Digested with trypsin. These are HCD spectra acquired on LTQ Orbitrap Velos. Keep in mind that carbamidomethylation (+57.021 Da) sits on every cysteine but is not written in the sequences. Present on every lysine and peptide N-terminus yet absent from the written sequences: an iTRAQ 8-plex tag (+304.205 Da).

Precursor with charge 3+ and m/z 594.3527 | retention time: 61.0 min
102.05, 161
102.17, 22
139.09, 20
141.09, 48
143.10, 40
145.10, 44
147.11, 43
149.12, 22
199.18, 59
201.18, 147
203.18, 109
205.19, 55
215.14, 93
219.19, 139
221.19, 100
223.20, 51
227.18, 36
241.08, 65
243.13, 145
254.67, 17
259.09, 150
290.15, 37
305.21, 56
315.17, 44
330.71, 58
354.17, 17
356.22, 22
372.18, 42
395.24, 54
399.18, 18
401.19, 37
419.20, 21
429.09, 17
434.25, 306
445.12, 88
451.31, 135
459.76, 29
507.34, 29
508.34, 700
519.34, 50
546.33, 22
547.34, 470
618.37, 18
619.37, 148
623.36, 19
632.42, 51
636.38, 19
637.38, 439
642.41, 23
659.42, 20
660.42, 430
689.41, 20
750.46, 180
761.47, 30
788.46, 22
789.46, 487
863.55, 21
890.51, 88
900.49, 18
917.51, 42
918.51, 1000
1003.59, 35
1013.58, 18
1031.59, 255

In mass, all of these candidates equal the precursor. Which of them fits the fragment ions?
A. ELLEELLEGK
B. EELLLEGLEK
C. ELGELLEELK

Which one? A, ELLEELLEGK. How many b and y ions does each candidate match? 12 for A, 5 for B and 3 for C.

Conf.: near certain
What each peak is:
| m/z | ion |
|---|---|
| 918.51 | b5 |
| 508.34 | y2 |
| 789.46 | b4 |
| 547.34 | b2 |
| 637.38 | y3 |
| 660.42 | b3 |
| 434.25 | b1 |
| 1031.59 | b6 |
| 750.46 | y4 |
| 102.05 | immonium E |
| 259.09 | EE internal |
| 619.37 | y3-H2O |
| 243.13 | LE internal |
| 451.31 | y1 |
| 215.14 | LE-CO internal |
| 890.51 | a5 |
| 241.08 | EE-H2O internal |
| 199.18 | LL-CO internal |
| 305.21 | tag ion |
| 632.42 | a3 |
| 519.34 | a2 |
| 372.18 | LEE internal |
| 227.18 | LL internal |
| 1003.59 | a6 |
| 761.47 | a4 |
| 642.41 | b3-H2O |
| 356.22 | LLE internal |
| 863.55 | y5 |
| 900.49 | b5-H2O |
| 1013.58 | b6-H2O |
| 254.67 | y2²⁺ |
| 354.17 | LEE-H2O internal |